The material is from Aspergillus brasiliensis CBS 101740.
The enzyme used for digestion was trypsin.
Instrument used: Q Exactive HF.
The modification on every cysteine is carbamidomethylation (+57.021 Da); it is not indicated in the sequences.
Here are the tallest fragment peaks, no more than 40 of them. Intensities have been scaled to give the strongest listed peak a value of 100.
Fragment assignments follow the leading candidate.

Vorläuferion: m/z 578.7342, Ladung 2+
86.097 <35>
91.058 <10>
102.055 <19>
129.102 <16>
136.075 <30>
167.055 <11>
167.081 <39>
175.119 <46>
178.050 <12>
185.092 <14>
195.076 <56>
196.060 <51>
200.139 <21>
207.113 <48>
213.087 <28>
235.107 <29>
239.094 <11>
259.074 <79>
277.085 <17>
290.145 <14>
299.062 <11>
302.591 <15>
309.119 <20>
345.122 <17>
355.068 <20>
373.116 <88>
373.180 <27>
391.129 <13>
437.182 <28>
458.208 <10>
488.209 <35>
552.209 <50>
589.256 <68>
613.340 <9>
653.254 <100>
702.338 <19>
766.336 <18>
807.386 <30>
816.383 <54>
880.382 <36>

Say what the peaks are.
175.119 = y1, 290.145 = y2, 437.182 = y3, 552.209 = y4, 653.254 = y5, 766.336 = y6, 880.382 = y7, 277.085 = b2, 391.129 = b3, 373.180 = y3-CH4SO, 488.209 = y4-CH4SO, 589.256 = y5-CH4SO, 702.338 = y6-CH4SO, 816.383 = y7-CH4SO, 213.087 = b2-CH4SO, 259.074 = b2-H2O, 373.116 = b3-H2O, 102.055 = a1, 86.097 = Imm-L/I

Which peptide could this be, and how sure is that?
EM[+15.9949]NLTDM[+15.9949]DR
Est. probability: 99%
Other candidates: none

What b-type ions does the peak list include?
b2 and b3.